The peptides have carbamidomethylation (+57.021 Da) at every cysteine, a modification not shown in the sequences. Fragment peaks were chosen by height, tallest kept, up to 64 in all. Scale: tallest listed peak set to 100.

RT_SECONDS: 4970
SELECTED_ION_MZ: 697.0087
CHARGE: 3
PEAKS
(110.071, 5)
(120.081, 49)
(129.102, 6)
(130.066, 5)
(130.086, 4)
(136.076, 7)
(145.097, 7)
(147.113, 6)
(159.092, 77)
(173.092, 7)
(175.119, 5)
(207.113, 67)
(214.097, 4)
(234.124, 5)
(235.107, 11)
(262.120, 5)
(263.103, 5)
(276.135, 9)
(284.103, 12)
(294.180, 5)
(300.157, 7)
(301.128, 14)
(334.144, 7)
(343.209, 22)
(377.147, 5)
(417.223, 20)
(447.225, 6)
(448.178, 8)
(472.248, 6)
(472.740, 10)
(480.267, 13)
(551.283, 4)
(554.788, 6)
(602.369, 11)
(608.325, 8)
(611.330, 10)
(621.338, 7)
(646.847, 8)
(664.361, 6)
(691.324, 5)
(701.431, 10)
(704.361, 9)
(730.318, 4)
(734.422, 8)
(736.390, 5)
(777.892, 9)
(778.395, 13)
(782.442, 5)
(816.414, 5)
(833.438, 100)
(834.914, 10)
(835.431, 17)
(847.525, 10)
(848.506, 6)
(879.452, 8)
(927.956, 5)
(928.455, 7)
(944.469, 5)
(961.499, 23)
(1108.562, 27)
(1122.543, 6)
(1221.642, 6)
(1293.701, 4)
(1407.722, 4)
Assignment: SFWNFDALFQPQQHPAR (0.99)
Monoisotopic mass: 2087.9966 Da
Intensity explained: 76%
Bond coverage: 14 of 16
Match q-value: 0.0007
Protein: Phenylalanine--tRNA ligase alpha subunit (Farsa, Q8C0C7)
Residues: 255-271
Species: Mus musculus
Cleavage: one end was not made by the enzyme
Marked peaks: 833.438 is y7 | 159.092 is Imm-W | 207.113 is a2 | 120.081 is Imm-F | 1108.562 is y9 | 961.499 is y8 | 343.209 is y3 | 417.223 is y7^2 | 301.128 is int(WN) | 778.395 is y13^2 iso1 | 480.267 is y4 | 235.107 is b2 | 611.330 is y10^2 | 834.914 is y14^2 | 472.740 is y8-NH3^2 | 704.361 is y12^2 | 777.892 is y13^2 | 276.135 is int(FQ) | 608.325 is y5 | 646.847 is y11^2 | 928.455 is y15^2 iso1 | 300.157 is int(DAL) | 1221.642 is y10 | 447.225 is int(FDAL) | 554.788 is y9^2 | 927.956 is y15^2 | 816.414 is y7-NH3 | 377.147 is int(NFD) | 110.071 is Imm-H | 691.324 is precursor-NH3^3 | 944.469 is y8-NH3 | 175.119 is y1 | 234.124 is int(NF-CO) | 263.103 is int(FD) | 262.120 is int(NF) | 736.390 is y6 | 1407.722 is y12

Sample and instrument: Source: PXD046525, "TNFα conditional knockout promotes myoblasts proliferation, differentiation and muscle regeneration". Sample origin: Mus musculus. Experimental condition: material: primary myoblasts; genotype: floxed control (Tnf flox); time: 2 days differentiation; extract: nuclear protein fraction. Protease: trypsin. Instrument used: Orbitrap Exploris 480. Fragmentation used: HCD.